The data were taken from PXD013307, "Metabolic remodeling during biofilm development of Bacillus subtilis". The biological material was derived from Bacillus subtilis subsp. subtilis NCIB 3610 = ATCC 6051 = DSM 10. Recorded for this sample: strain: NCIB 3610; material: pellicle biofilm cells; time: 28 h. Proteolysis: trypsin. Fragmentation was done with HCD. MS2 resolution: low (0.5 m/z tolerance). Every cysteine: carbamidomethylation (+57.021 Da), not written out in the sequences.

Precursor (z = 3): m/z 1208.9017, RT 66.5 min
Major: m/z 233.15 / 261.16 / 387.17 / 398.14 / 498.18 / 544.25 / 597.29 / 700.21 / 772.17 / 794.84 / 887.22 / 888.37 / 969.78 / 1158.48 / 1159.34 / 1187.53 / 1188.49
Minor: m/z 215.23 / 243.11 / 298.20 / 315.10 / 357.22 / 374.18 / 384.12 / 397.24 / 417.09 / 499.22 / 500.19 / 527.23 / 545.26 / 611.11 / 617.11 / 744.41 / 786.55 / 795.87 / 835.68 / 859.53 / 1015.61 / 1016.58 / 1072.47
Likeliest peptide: DRLLSDWEGDWQSVYPYLQDGTLDEVFSYK (probable)
Modifications: none | Formula: C166H234N38O54 | Precursor mass error: +2.8 ppm | Intensity explained: 48% | Cleavages seen: 13 of 29 | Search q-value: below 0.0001 | Protein match: Probable metal-binding protein YrpE (yrpE, O05410) | Protein positions: 88-117 | Residues whose order the peaks leave open: D1-L4, S5-D6, W7-E8, W11-S13, P16-D20, G21-L23, E25-V26, S28-K30
Annotated peaks: [(397.24, "y3"), (544.25, "y4"), (772.17, "y6"), (887.22, "y7"), (1158.48, "y10"), (888.37, "y15++"), (969.78, "y16++"), (498.18, "b4"), (700.21, "b6"), (1015.61, "b8"), (1072.47, "b9"), (1187.53, "b10"), (794.84, "b13++"), (527.23, "y4-NH3"), (357.22, "a3"), (1188.49, "b10 isotope")]